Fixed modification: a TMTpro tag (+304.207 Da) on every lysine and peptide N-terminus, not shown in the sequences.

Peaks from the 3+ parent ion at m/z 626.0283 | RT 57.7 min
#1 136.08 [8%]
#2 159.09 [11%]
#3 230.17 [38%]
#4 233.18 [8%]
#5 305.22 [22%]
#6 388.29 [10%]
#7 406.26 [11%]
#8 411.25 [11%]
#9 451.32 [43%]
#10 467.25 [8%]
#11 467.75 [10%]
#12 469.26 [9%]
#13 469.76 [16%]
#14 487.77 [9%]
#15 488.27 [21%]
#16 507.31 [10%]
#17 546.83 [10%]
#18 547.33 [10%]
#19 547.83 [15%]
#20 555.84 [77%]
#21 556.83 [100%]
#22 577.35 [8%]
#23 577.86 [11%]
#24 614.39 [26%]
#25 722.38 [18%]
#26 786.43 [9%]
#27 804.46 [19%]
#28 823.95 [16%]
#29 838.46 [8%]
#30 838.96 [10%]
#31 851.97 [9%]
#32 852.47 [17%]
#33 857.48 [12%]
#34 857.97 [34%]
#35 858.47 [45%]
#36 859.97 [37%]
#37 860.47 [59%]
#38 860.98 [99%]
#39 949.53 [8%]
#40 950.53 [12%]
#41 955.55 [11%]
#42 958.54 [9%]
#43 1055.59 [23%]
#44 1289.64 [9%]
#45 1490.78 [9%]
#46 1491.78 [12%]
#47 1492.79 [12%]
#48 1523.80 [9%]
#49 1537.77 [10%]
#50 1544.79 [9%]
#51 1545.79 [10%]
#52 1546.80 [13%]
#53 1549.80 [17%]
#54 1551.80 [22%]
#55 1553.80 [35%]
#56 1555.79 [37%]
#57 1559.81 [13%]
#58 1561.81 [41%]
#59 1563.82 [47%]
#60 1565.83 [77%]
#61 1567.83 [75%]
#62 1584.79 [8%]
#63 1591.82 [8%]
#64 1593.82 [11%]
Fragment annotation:
451.32  y1 +K
614.39  y2 +Y
958.54  y5 +TGW
1055.59  y6 +P
406.26  b1 +T
507.31  b2 +T
411.25  b5^2+ +TGR
804.46  b5-NH3
136.08  imm(Y)
159.09  imm(W)
305.22  cleaved tag
Leading candidate: TTTGRPTGWYK [0.90]
Theoretical neutral mass: 1875.0500 Da; Precursor mass error: +7.0 ppm; Explained intensity: 13%; Backbone bonds with an ion: 6 of 10; Source protein: N-sulfoglucosamine sulfohydrolase (Sgsh, Q9JHK6); Location: 415-425; Precursor neutral mass: 1875.063 Da

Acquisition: The material is from Mus musculus. The sample: run type: fraction series; material: cerebellum; fraction: 20. The protein sample was treated with trypsin for digestion. Run on Orbitrap Exploris 480, fragmented with HCD.